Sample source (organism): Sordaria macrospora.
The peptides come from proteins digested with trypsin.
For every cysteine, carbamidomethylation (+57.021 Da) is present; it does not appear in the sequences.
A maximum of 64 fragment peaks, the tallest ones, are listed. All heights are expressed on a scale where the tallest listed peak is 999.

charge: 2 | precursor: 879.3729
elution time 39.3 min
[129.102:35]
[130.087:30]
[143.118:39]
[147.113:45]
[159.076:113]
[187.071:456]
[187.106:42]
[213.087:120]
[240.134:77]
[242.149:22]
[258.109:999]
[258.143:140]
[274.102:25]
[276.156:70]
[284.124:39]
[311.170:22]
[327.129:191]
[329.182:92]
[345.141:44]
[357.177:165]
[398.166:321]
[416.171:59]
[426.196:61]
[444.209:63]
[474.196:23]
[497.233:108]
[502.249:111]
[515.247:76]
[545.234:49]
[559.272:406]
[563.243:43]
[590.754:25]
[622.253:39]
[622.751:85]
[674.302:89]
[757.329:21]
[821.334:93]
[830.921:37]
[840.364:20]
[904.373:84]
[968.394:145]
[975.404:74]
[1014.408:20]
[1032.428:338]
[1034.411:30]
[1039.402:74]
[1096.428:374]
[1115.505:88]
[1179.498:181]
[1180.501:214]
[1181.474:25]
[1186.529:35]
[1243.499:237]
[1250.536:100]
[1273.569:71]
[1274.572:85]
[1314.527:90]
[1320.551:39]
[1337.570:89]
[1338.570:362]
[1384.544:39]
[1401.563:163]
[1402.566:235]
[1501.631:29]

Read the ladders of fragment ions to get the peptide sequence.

The precursor ion at m/z 879.3729 carries charge 2+, so its neutral mass is 1756.731 Da.

y series, read from the C-terminus, beginning at water plus a proton (19.018):
y1 147.113: +128.095 = K
y2 276.156: +129.043 = E
y4 502.249: +226.093 = a mass that would fit E + P
y5 559.272: +57.023 = G
y6 674.302: +115.030 = D
y7 821.334: +147.032 = M(+15.99)
y9 1039.402: +218.068 = a mass that would fit A + M(+15.99), or M + S
y10 1096.428: +57.026 = G
y11 1243.499: +147.071 = F
y12 1314.527: +71.028 = A
y13 1401.563: +87.036 = S
Interval from the last y ion to the full peptide (MH+): 356.18 = unidentified residues

b series from the N-terminal end, starting value H+ (1.007):
b(n) 187.071: +186.064 = a mass that would fit W, or A + D, or E + G
b(n) 258.109: +71.038 = A
b(n) 357.177: +99.068 = V
b(n) 444.209: +87.032 = S
b(n) 515.247: +71.038 = A

Reading, N- to C-terminus: [gap 186.064]AVSAFG[gap 218.068]M(+15.99)DG[gap 226.093]EK (unresolved stretches are given as masses).

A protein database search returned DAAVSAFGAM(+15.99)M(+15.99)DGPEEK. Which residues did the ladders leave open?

Gap 186.064 -> DA (186.064)
Gap 218.068 -> AM(+15.99) (218.073)
Gap 226.093 -> PE (226.095)
Peptide mass: 1756.728 Da (calculated).

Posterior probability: 99%
Annotated peaks:
129.102	y1-H2O
130.087	y1-NH3
147.113	y1
159.076	a2
187.071	b2
187.106	int(VS)
242.149	int(AAV)
258.109	b3
258.143	y2-H2O
276.156	y2
284.124	int(GPE)
329.182	a4
357.177	b4
426.196	b5-H2O
444.209	b5
497.233	b6-H2O
502.249	y4
515.247	b6
559.272	y5
622.253	y11++
674.302	y6
821.334	y7
904.373	y8-CH4SO
975.404	y9-CH4SO
1032.428	y10-CH4SO
1039.402	y9
1096.428	y10
1179.498	y11-CH4SO
1180.501	y11-CH4SO isotope
1243.499	y11
1250.536	y12-CH4SO
1314.527	y12
1337.570	y13-CH4SO
1384.544	y13-NH3
1401.563	y13
1402.566	y13 isotope